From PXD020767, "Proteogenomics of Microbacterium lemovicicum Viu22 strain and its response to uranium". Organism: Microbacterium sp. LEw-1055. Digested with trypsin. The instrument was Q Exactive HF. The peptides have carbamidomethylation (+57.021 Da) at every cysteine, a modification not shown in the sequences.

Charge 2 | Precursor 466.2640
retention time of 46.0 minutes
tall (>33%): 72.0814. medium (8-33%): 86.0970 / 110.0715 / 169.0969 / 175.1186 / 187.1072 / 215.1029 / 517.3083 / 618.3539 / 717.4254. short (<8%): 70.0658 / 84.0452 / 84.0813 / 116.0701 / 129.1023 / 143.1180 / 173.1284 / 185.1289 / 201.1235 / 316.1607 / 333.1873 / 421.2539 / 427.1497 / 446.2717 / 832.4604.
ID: VDVTALASR [high]
Elemental formula: C39H70N12O14 | Monoisotopic mass: 930.5134 Da | Precursor error: +0.0 ppm | Share of listed intensity explained: 78% | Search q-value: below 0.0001 | Order not fixed by the main ion series: V1-D2, A7-S8
Fragment annotation: 175.1186 y1, 333.1873 y3, 446.2717 y4, 517.3083 y5, 618.3539 y6, 717.4254 y7, 215.1029 b2, 316.1607 y3-NH3, 187.1072 a2, 173.1284 internal-VT-CO, 185.1289 internal-AL, 201.1235 internal-VT, 72.0814 imm. V, 86.0970 imm. L/I